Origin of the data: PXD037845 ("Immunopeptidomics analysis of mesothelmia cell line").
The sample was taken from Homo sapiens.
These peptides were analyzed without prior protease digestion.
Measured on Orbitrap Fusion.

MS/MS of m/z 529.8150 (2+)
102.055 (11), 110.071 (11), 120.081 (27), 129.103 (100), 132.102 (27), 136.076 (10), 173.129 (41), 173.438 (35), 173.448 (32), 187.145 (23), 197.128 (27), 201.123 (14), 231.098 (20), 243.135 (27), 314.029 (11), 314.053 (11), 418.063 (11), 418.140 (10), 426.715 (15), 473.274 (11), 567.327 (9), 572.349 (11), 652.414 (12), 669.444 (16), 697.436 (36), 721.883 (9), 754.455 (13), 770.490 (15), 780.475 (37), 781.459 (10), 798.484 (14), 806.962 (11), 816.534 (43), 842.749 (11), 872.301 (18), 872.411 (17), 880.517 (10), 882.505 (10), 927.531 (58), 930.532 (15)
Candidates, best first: {"KERLGLTEI": "secure, 99%"}
Bond coverage: 4 of 8
Order not fixed by the main ion series: E2-L6
Ions assigned: 927.531 is b8+, 780.475 is b7-H2O+, 697.436 is b6+, 243.135 is y2-H2O+, 132.102 is y1+, 669.444 is a6+, 930.532 is y8+, 770.490 is a7+, 798.484 is b7+, 102.055 is imm. E, 781.459 is b7-NH3+, 567.327 is b5-NH3+